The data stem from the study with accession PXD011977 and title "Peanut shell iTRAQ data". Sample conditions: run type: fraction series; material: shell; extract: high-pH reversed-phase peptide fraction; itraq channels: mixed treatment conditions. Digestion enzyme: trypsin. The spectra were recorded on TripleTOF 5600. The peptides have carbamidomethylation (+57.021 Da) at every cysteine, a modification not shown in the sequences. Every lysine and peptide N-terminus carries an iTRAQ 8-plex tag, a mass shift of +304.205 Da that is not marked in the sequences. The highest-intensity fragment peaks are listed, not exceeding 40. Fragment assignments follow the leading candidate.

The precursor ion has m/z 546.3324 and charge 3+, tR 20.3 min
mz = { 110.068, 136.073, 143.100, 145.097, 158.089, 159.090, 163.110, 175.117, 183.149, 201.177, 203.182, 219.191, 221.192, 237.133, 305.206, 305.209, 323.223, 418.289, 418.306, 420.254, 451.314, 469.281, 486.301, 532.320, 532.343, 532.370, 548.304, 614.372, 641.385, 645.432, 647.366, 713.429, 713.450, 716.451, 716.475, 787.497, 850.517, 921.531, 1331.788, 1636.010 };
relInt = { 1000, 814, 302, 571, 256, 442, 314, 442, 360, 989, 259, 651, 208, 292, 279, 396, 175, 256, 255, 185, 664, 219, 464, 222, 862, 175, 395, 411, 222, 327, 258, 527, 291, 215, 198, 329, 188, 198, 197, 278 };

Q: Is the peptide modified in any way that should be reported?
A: Negative.

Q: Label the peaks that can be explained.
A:
175.117: y1
486.301: y4
614.372: y5
713.429: y6
921.531: y8
418.289: b1
532.343: b2
645.432: b3
716.451: b4
787.497: b5
469.281: y4-NH3

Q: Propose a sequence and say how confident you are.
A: LNLAAHVQPITR
Probability: 99%